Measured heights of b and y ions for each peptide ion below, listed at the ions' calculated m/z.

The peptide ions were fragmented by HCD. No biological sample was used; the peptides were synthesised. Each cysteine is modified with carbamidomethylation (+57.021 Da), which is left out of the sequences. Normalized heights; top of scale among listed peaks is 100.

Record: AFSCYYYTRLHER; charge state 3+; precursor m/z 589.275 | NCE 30
175.119 6 y1
219.113 9 b2
306.145 2 b3
406.230 2 y6++
441.220 1 y3
487.762 5 y7++
554.305 1 y4
569.294 13 y8++
650.825 22 y9++
730.841 22 y10++
731.832 5 b11++
774.357 100 y11++
847.891 7 y12++

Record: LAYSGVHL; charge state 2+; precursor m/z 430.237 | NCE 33
185.128 29 b2
269.161 100 y2
338.177 2 y6++
368.229 4 y3
425.251 14 y4
512.283 36 y5
675.346 46 y6
728.373 5 b7
746.383 31 y7

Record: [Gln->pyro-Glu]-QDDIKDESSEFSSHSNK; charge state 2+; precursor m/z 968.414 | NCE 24
261.156 16 y2
348.188 22 y3
485.247 14 y4
572.279 16 y5
659.311 27 y6
677.281 10 y12++
698.299 43 b6
741.329 89 y13++
797.871 100 y14++
806.379 27 y7
827.342 35 b7
855.384 43 y15++
895.361 30 b16++
914.374 9 b8
935.422 14 y8
1022.454 18 y9
1109.486 43 y10
1238.528 42 y11
1353.555 53 y12

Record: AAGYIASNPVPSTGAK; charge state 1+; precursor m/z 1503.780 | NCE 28
275.171 1 y3
363.166 4 b4
376.219 3 y4
476.250 6 b5
547.287 5 b6
560.304 100 y6
634.320 2 b7
748.362 8 b8
756.425 67 y8
845.415 5 b9
870.468 16 y9
944.484 17 b10
957.500 16 y10
1028.537 14 y11
1041.536 2 b11
1128.568 1 b12
1141.621 4 y12
1229.616 1 b13
1304.684 1 y13
1357.675 2 b15
1361.706 5 y14

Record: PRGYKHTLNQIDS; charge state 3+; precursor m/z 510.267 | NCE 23
106.050 28 y1
221.077 49 y2
334.161 2 y3
420.727 1 b7++
464.230 1 y8++
477.269 6 b8++
534.291 6 b9++
598.320 92 b10++
602.341 1 b5
654.862 100 b11++
712.376 80 b12++

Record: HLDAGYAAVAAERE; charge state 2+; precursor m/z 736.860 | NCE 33
148.060 6 y1
251.150 79 b2
304.162 7 y2
366.177 18 b3
437.214 10 b4
494.236 7 b5
504.241 5 y4
575.278 9 y5
657.299 6 b6
674.347 8 y6
728.336 11 b7
745.384 14 y7
799.373 5 b8
816.421 23 y8
969.479 2 b10
979.484 11 y9
1036.506 29 y10
1040.516 2 b11
1107.543 37 y11
1222.570 100 y12
1335.654 33 y13

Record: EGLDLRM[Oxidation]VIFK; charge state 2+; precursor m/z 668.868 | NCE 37
147.113 79 y1
187.071 17 b2
294.181 100 y2
300.155 3 b3
407.265 13 y3
415.182 5 b4
416.205 9 b7++
461.781 12 y7++
465.739 4 b8++
506.334 3 y4
604.347 5 y10++
653.369 2 y5
809.470 2 y6
831.403 15 b7
922.554 3 y7
930.471 32 b8
1037.581 3 y8
1043.555 20 b9
1190.624 4 b10

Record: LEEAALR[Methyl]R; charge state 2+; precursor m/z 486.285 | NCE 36
175.119 98 y1
243.134 93 b2
265.182 7 y4++
300.701 79 y5++
345.236 5 y2
365.222 100 y6++
372.177 20 b3
429.743 58 y7++
443.214 9 b4
514.251 11 b5
529.357 12 y4
600.394 16 y5
627.335 3 b6
729.437 21 y6
797.452 11 b7
858.479 10 y7

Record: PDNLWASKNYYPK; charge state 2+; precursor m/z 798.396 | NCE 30
147.113 9 y1
213.087 18 b2
244.166 100 y2
327.130 65 b3
407.229 14 y3
440.214 36 b4
570.292 6 y4
626.293 16 b5
684.335 10 y5
692.356 9 y11++
697.330 14 b6
749.870 4 y12++
812.430 7 y6
899.462 17 y7
970.499 46 y8
1026.500 5 b9
1156.579 43 y9
1189.564 5 b10
1352.627 20 b11

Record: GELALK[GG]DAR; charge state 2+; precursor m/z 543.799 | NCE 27
175.119 6 y1
187.071 37 b2
246.156 40 y2
300.155 49 b3
358.706 11 y5++
361.183 24 y3
371.193 31 b4
394.225 19 y6++
450.767 60 y7++
484.277 9 b5
515.288 10 y8++
603.321 67 y4
716.405 86 y5
726.414 9 b6
787.442 100 y6
841.441 11 b7
900.526 28 y7
912.479 2 b8